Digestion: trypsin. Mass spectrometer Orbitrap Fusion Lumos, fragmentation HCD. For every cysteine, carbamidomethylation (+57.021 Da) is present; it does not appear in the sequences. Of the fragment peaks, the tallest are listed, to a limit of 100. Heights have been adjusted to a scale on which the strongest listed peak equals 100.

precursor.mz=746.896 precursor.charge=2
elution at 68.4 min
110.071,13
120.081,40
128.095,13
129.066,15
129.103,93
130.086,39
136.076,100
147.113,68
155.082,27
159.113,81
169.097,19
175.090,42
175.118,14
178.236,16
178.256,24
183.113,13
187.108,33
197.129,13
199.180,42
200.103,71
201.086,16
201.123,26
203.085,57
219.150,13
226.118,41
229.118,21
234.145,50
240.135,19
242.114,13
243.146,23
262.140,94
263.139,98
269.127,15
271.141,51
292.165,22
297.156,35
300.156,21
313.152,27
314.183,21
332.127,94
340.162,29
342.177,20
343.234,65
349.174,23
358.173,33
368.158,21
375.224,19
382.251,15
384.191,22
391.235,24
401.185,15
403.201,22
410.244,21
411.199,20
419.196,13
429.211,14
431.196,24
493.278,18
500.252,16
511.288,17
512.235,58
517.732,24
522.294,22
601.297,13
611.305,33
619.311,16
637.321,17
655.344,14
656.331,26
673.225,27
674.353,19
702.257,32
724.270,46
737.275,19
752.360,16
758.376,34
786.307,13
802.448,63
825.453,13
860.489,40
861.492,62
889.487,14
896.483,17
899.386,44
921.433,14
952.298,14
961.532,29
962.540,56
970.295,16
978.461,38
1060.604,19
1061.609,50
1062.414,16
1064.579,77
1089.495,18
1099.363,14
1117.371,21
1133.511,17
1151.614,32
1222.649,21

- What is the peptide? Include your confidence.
  GAAAASPAAGLTYKPF - 99%

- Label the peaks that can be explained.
  136.076 -> Imm-Y, 263.139 -> y2, 1064.579 -> y10, 200.103 -> b3, 271.141 -> b4, 120.081 -> Imm-F, 297.156 -> int PAAG, 1151.614 -> y11, 391.235 -> y3, 243.146 -> a4, 314.183 -> a5, 410.244 -> int PAAGL, 1222.649 -> y12, 411.199 -> b6-18, 342.177 -> b5, 674.353 -> y14-17(2+), 240.135 -> int PAA, 511.288 -> int PAAGLT, 896.483 -> y8, 129.066 -> b2, 429.211 -> b6, 655.344 -> y5, 825.453 -> y7

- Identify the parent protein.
  NADP(+)-dependent formate dehydrogenase subunit beta (fdhB, P77907), residues 177 to 192; it is shared, with other genes numbering 1.

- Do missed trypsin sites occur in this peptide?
  Missed cleavages: none.